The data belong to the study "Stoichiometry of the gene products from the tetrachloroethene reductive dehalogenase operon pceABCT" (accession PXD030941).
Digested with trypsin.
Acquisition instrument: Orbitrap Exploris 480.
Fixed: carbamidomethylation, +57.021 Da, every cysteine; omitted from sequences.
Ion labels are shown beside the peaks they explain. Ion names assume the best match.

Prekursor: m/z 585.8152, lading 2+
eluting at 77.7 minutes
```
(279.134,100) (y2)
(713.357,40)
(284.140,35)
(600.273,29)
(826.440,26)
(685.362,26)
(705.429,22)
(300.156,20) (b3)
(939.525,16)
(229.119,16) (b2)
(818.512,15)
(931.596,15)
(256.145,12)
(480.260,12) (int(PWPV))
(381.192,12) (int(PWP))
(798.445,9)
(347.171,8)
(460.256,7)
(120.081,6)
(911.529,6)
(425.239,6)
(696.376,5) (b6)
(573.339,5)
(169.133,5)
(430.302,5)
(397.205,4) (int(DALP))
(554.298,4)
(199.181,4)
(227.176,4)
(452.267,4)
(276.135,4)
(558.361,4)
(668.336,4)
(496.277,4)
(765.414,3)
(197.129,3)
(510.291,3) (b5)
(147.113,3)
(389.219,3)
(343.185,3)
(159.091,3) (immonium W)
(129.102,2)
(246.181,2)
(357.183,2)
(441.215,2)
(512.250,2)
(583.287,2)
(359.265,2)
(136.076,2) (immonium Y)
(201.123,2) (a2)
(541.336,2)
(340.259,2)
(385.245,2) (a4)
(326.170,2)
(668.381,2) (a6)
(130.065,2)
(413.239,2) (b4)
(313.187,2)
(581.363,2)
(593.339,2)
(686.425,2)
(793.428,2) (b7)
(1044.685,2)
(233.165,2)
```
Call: LDALPWPVPY
Match confidence: 99%
PTMs: none
Precursor mass error: +3.2 ppm
Explained intensity: 33%
Termini: one end was not made by the enzyme
Order not shown by the fragments: L1-D2, P9-Y10